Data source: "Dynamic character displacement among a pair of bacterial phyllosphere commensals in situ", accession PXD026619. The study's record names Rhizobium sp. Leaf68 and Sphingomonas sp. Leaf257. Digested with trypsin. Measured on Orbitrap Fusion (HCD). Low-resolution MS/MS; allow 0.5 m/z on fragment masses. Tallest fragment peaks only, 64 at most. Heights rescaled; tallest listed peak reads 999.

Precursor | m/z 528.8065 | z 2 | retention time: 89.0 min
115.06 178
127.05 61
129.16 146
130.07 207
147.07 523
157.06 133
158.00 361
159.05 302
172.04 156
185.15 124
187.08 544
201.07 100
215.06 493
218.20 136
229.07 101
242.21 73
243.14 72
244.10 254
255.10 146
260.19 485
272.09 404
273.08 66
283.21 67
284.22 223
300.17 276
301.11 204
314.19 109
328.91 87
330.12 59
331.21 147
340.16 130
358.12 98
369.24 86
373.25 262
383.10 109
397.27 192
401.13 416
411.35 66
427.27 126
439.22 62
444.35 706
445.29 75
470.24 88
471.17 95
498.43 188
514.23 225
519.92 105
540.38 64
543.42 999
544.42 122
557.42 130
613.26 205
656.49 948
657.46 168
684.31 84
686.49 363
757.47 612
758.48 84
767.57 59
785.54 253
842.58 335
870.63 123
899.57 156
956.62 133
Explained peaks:
y1 +K: 147.07
y2 +L: 260.19
y3 +L: 373.25
y4 +A: 444.35
y5 +V: 543.42
y6 +I: 656.49
y6²⁺: 328.91
y7 +E: 785.54
y8 +G: 842.58
y9 +G: 899.57
y10 +G: 956.62
b2 +(carb)-GG: 158.00
b3 +G: 215.06
b4 +G: 272.09
b5 +E: 401.13
b6 +I: 514.23
b7 +V: 613.26
b8 +A: 684.31
y1-H2O: 129.16
y2-H2O: 242.21
y4-NH3: 427.27
y7-H2O: 767.57
b5-H2O: 383.10
a3: 187.08
a4: 244.10
a2 or y1-NH3: 130.07
precursor-H2O²⁺: 519.92
y4 isotope: 445.29
y5 isotope: 544.42
y6 isotope: 657.46
Sequences that fit:
1) (carb)-GGGGEIVALLK (90%)
PTMs: carbamylation on the N-terminus
Molecular formula: C46H81N13O15
Calculated monoisotopic mass: 1055.5975 Da
Explained intensity: 64%
Bonds covered: 10 of 10
Observed mass: 1055.598 Da
Order not fixed by the main ion series: none